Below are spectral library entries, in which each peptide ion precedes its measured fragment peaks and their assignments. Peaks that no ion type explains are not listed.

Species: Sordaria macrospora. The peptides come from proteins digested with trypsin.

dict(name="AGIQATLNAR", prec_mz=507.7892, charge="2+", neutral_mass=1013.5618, mz=np.array([74.061, 84.045, 86.097, 87.056, 101.071, 129.066, 143.118, 171.113, 175.119, 200.103, 214.156, 242.149, 246.156, 299.172, 343.173, 360.199, 378.212, 473.283, 574.332, 645.369, 755.412, 756.402, 773.427]), i=np.array([3, 5, 100, 1, 10, 3, 7, 5, 7, 4, 3, 15, 3, 3, 2, 9, 10, 8, 24, 55, 4, 11, 29]), label=["immonium T", "immonium Q-NH3", "immonium L/I", "immonium N", "a(2)+", "b(2)+", "int(GI-CO)", "int(GI)", "y(1)+", "int(QA)", "a(3)+", "b(3)+", "y(2)+", "int(GIQ)", "y(3)-NH3+", "y(3)+", "y(7)-H2O++", "y(4)+", "y(5)+", "y(6)+", "y(7)-H2O+", "y(7)-NH3+", "y(7)+"])
Confidence: very strong

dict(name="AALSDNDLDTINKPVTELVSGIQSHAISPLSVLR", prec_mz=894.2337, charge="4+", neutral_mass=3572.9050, mz=np.array([256.161, 298.174, 343.199, 344.181, 345.103, 430.188, 432.133, 474.303, 546.829, 684.445, 771.472, 782.940, 832.466, 884.554, 925.511, 955.589, 963.213, 963.553, 1004.048, 1016.464, 1077.919, 1092.647, 1093.632, 1166.162, 1179.677, 1307.748, 1477.826, 1564.859, 1663.923, 1777.016, 2203.244, 2445.346, 2659.487, 3318.707]), i=np.array([9, 2, 3, 2, 2, 2, 3, 2, 4, 11, 27, 17, 6, 16, 2, 24, 3, 8, 6, 2, 3, 9, 5, 2, 10, 10, 13, 12, 3, 9, 76, 16, 7, 100]), label=["b(3)+", "int(PVT)", "b(4)+", "int(TEL)", "int(DND)", "int(LSDN)", "int(SDND)", "y(4)+", "y(10)++", "y(6)+", "y(7)+", "y(15)++", "y(16)++", "y(8)+", "y(26)+++", "y(9)+", "y(27)+++", "y(27)+++ 13C", "y(19)++", "b(10)+", "y(30)+++", "y(10)+", "y(21)-NH3++", "y(22)++", "y(11)+", "y(12)+", "y(14)+", "y(15)+", "y(16)+", "y(17)+", "y(21)+", "y(23)+", "y(25)+", "y(31)+"])
Confidence: very strong

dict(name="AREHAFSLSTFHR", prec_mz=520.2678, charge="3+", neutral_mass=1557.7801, mz=np.array([120.081, 158.092, 173.128, 175.119, 201.123, 207.112, 211.118, 235.108, 295.151, 312.177, 324.166, 391.189, 447.733, 459.245, 466.254, 491.248, 494.246, 537.288, 560.294, 565.283, 629.309, 630.302, 647.325, 684.353, 712.350, 760.407, 771.385, 781.376, 799.385, 829.425, 847.442, 994.503]), i=np.array([62, 2, 10, 31, 8, 2, 2, 4, 5, 13, 2, 16, 2, 22, 27, 2, 83, 23, 31, 90, 4, 8, 100, 24, 24, 32, 10, 21, 34, 10, 58, 8]), label=["immonium F", "y(1)-NH3+", "int(SL-CO)", "y(1)+", "int(SL)", "int(FS-CO)", "b(2)-NH3+", "int(FS)", "y(2)-NH3+", "y(2)+", "y(5)++", "b(7)-H2O++", "b(8)-H2O++", "y(3)+", "a(4)+", "b(9)-H2O++", "b(4)+", "a(5)+", "y(4)+", "b(5)+", "y(5)-H2O+", "y(5)-NH3+", "y(5)+", "a(6)+", "b(6)+", "y(6)+", "a(7)+", "b(7)-H2O+", "b(7)+", "y(7)-H2O+", "y(7)+", "y(8)+"])
Confidence: very strong

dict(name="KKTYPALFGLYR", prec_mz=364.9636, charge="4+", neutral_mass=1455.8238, mz=np.array([120.081, 129.102, 136.076, 141.102, 158.092, 169.097, 171.113, 175.119, 205.098, 257.199, 282.181, 321.156, 338.182, 401.744, 451.266, 491.261, 493.314, 508.288, 521.311, 655.360, 661.403, 671.386, 689.396, 774.487, 802.481]), i=np.array([100, 4, 20, 6, 4, 10, 2, 18, 1, 1, 5, 10, 55, 2, 14, 1, 1, 55, 1, 7, 4, 1, 16, 8, 3]), label=["immonium F", "b(2)++", "immonium Y", "int(PA-CO)", "y(1)-NH3+", "int(PA)", "b(3)-NH3++", "y(1)+", "int(FG)", "b(2)+", "int(PAL)", "y(2)-NH3+", "y(2)+", "b(7)++", "y(3)+", "y(4)-NH3+", "a(4)+", "y(4)+", "b(4)+", "y(5)+", "a(6)+", "b(6)-H2O+", "b(6)+", "a(7)+", "b(7)+"])
Confidence: very strong